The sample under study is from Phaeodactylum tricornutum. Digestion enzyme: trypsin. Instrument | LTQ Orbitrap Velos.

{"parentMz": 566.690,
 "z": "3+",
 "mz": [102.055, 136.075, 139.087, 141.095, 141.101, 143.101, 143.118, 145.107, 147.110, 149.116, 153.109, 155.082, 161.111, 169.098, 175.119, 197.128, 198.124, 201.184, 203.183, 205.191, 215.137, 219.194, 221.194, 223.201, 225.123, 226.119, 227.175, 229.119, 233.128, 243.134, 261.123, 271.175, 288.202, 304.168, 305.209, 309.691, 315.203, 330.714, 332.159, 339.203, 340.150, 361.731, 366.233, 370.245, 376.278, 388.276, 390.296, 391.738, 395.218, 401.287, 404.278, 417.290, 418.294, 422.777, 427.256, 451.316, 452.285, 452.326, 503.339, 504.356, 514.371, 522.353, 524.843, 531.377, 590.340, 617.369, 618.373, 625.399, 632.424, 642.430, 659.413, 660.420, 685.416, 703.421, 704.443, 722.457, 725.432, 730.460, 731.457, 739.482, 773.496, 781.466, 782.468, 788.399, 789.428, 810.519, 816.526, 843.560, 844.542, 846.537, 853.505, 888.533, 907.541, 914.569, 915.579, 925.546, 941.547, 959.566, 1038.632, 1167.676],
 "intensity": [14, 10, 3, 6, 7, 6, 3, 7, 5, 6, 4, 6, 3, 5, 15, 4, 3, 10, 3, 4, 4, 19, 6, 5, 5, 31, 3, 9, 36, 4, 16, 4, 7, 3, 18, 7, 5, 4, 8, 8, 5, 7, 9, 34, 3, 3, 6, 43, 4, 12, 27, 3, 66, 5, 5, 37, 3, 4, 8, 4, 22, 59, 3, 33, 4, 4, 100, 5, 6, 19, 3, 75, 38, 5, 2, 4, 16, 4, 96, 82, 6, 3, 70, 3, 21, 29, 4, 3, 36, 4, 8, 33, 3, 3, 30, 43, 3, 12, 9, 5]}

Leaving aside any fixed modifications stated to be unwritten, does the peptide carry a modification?
Yes. What should be reported: an iTRAQ 8-plex tag on the N-terminus.

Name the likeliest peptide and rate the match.
(itraq8)-LLEIDAPQLIIR
How sure: near certain, 99%

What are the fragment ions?
E immonium 102.055 | y1 175.119 | y2-NH3 271.175 | y2 288.202 | int. PQL 339.203 | y6-NH3(2+) 361.731 | y6(2+) 370.245 | y3 401.287 | b1 418.294 | int. PQLI 452.285 | y4 514.371 | b2 531.377 | y5-NH3 625.399 | a3 632.424 | y5 642.430 | b3 660.420 | y6-NH3 722.457 | y6 739.482 | y7 810.519 | b5 888.533 | y8-H2O 907.541 | y8 925.546 | b6 959.566 | y9 1038.632 | y10 1167.676

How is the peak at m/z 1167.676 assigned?
The peak at m/z 1167.676 comes from y10, that is, the last 10 residues (EIDAPQLIIR), charge 1+.